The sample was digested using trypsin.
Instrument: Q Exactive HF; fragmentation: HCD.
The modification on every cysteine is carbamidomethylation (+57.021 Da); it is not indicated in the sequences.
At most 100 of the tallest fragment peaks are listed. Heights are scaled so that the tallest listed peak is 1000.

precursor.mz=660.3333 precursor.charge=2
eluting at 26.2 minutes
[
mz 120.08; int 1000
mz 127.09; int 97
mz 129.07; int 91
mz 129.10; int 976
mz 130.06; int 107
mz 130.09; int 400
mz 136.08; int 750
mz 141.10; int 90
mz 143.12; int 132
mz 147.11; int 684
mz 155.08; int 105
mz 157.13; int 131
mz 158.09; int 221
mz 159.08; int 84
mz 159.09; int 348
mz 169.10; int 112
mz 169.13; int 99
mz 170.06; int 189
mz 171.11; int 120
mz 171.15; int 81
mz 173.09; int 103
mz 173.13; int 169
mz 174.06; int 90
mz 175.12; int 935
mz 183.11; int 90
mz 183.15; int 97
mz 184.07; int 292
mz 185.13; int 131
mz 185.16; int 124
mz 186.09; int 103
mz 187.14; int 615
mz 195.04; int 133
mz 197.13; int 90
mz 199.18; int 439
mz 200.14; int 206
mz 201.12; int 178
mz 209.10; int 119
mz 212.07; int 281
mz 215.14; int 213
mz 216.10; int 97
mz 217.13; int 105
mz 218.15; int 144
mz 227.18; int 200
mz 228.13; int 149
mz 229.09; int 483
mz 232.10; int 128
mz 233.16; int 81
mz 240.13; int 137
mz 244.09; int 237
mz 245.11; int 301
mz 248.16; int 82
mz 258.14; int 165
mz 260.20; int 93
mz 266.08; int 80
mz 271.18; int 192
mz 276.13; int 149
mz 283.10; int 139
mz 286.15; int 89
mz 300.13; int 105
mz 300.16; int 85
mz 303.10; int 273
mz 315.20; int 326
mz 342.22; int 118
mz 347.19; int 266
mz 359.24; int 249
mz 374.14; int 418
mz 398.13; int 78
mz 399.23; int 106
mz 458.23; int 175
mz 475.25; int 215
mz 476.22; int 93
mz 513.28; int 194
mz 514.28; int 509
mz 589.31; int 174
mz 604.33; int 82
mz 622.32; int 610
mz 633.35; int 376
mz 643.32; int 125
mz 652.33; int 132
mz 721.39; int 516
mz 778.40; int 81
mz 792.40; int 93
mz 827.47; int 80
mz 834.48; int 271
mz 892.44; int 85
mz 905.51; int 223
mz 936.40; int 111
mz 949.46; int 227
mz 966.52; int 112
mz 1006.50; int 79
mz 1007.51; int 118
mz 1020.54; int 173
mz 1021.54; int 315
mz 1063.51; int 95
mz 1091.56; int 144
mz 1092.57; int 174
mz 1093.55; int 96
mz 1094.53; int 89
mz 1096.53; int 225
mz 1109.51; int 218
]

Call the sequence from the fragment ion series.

The precursor, m/z 660.3333 with charge state 2+, has neutral mass 1318.652 Da.

y-ion ladder, read starting at the C-terminus, from H2O plus a proton (19.018):
y1 147.11: +128.09 = K
y3 347.19: +200.08 = a gap consistent with A + E
y4 475.25: +128.06 = Q
y5 622.32: +147.07 = F
y6 721.39: +99.07 = V
y7 834.48: +113.09 = L/I
y8 905.51: +71.03 = A
y9 1020.54: +115.03 = D
From the last y ion to the whole peptide (MH+): 299.12 = a stretch that the mass alone does not identify

b ladder from the N-terminus, baseline proton = 1.007:
b2 229.09: +228.08 = a gap consistent with M + P, or N + N
b3 300.13: +71.04 = A

Together the steps give [gap 228.08]ADALVFQ[gap 200.08]K, with each open stretch written as its mass. Leu and Ile weigh the same, so both are written L.

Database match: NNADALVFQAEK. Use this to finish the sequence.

NN weighs 228.086, for the gap of 228.08.
AE weighs 200.080, for the gap of 200.08.
Peptide mass: 1318.652 Da (calculated).

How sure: very strong
Marked peaks:
  120.08 F immonium
  129.10 y1-H2O
  147.11 y1
  622.32 y5
  721.39 y6
  229.09 b2
  130.09 y1-NH3
  212.07 b2-NH3
  834.48 y7
  347.19 y3
  905.51 y8
  475.25 y4
  458.23 y4-NH3
  1020.54 y9
  258.14 y2-H2O
  283.10 b3-NH3
  399.23 int. DALV
  300.13 b3
  300.16 int. DAL
  398.13 b4-NH3